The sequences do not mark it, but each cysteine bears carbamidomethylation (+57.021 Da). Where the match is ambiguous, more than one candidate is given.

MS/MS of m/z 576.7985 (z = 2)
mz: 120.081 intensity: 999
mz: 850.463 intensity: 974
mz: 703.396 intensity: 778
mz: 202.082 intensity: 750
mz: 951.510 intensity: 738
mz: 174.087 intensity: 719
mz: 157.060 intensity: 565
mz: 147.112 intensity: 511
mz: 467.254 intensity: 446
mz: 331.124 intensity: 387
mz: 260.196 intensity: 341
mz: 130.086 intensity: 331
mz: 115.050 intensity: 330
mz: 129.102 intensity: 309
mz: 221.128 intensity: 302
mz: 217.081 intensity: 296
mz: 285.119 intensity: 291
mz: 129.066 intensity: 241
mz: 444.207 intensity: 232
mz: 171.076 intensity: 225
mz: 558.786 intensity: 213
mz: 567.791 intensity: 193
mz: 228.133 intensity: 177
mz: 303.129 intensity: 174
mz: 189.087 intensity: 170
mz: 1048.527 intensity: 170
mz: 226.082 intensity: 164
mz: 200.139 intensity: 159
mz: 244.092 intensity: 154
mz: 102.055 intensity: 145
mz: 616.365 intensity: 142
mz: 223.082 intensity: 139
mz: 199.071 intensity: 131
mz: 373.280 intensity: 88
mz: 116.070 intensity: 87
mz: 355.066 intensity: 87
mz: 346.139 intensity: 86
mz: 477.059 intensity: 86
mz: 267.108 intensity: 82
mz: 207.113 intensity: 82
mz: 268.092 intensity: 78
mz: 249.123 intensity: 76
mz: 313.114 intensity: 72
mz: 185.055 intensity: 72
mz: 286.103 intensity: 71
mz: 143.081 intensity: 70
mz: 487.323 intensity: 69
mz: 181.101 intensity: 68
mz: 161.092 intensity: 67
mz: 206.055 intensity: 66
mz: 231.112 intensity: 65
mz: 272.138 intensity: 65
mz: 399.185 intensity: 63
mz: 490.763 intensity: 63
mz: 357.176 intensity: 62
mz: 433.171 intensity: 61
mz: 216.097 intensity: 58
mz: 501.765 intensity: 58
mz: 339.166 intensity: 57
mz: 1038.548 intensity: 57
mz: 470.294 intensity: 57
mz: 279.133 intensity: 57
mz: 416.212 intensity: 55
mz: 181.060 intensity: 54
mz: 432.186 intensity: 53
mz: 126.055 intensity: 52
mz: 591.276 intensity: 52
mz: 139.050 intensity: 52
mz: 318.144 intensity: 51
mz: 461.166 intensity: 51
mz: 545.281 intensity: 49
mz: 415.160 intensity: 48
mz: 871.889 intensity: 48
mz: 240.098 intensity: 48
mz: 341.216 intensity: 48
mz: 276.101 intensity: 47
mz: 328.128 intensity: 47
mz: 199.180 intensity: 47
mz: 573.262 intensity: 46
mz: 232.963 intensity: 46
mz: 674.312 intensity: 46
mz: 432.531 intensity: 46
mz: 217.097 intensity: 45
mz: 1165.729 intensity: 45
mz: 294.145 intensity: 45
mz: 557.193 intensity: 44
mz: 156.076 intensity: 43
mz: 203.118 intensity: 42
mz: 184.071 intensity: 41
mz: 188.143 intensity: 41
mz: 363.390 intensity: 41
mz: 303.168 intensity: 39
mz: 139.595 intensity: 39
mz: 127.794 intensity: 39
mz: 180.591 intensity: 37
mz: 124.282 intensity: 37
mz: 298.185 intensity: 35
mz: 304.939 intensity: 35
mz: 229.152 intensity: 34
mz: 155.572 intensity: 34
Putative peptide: NSTFSENLLK
Assignment confidence: secure, 99%
PTMs: none; Chemical formula: C50H81N13O18; Matched intensity: 72%; Backbone bonds with an ion: 9 of 9; Source protein: Transketolase (bma-tkt-1, A0A0K0IYT1); Location: 342-351; Protein's organism: Brugia malayi; Precursor neutral mass: 1151.582 Da
Annotation:
* 102.055 = imm(E)
* 120.081 = imm(F)
* 129.102 = y1-H2O
* 130.086 = y1-NH3
* 147.112 = y1
* 161.092 = int ST-CO
* 171.076 = int ST-H2O
* 174.087 = a2
* 184.071 = b2-H2O
* 185.055 = b2-NH3
* 189.087 = int ST
* 199.071 = int SE-H2O
* 200.139 = int NL-CO
* 202.082 = b2
* 216.097 = int EN-CO
* 217.081 = int SE
* 221.128 = int TF-CO
* 226.082 = int EN-H2O
* 228.133 = int NL
* 231.112 = int TF-H2O
* 244.092 = int EN
* 249.123 = int TF
* 260.196 = y2
* 285.119 = b3-H2O
* 286.103 = b3-NH3
* 303.129 = b3
* 313.114 = int SEN-H2O
* 331.124 = int SEN
* 339.166 = int ENL-H2O
* 341.216 = int NLL
* 357.176 = int ENL
* 373.280 = y3
* 432.186 = b4-H2O
* 433.171 = b4-NH3
* 444.207 = int SENL
* 467.254 = y8-H2O(2+)
* 470.294 = y4-NH3
* 487.323 = y4
* 567.791 = precursor-H2O(2+)
* 616.365 = y5
* 703.396 = y6
* 850.463 = y7
* 951.510 = y8
* 1038.548 = y9

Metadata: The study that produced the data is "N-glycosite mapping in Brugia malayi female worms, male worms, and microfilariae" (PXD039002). Taxon: Brugia malayi. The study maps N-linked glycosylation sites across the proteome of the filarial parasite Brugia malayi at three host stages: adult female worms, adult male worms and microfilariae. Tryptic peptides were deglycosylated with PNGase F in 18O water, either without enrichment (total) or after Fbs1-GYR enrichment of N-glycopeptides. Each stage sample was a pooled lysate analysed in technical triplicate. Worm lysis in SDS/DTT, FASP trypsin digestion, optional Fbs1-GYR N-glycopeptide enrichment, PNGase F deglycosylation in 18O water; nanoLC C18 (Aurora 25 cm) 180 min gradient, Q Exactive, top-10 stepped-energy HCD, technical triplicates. Experimental condition: material: whole worms; time: adult female; treatment: PNGase F deglycosylation in 18O water; extract: total tryptic peptides (no enrichment). Digested with trypsin. The spectra come from Q Exactive, and fragmentation was by HCD.